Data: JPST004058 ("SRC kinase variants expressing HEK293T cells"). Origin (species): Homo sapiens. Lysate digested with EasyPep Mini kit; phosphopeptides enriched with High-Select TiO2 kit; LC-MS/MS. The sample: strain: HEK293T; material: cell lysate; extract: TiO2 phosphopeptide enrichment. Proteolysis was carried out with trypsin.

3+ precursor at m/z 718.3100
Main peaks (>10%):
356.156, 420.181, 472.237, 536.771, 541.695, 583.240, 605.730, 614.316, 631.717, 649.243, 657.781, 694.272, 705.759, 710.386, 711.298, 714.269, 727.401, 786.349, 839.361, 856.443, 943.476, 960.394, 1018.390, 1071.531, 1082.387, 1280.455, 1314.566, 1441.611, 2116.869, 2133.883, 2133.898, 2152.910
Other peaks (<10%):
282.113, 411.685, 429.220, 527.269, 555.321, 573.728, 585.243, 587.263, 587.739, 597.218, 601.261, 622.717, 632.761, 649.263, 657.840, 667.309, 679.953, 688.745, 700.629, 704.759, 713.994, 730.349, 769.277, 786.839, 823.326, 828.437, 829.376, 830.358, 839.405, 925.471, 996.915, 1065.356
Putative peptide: KINEELESQY(+79.97)QQSM(+15.99)DSK - 99%
PTMs: phosphorylation on Y10 and oxidation on M14 | Formula: C85H138N23O38PS | Monoisotopic mass: 2151.9031 Da | Cleavages seen: 9 of 16 | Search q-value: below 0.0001 | Protein: Small acidic protein (SMAP, O00193) | Protein positions: 75-91 | Observed mass: 2151.908 Da | Order not fixed by the main ion series: K1-E5, S13-D15, S16-K17
Peak labels: {"y6++": 356.156, "y7++": 420.181, "b8++": 472.237, "b9-H2O++": 527.269, "y8++": 541.695, "y9-CH4SO++": 573.728, "y5": 583.240, "y9-NH3++": 597.218, "y9++": 605.730, "b5": 614.316, "y10++": 649.243, "b10++": 657.781, "y6-NH3": 694.272, "y11-H2O++": 704.759, "y6": 711.298, "b6": 727.401, "y7": 839.361, "b7": 856.443, "b8-H2O": 925.471, "b8": 943.476, "b15++": 960.394, "y8-CH4SO": 1018.390, "y8-NH3": 1065.356, "b9": 1071.531, "y8": 1082.387, "y10-NH3": 1280.455, "b10": 1314.566, "precursor": 2152.910}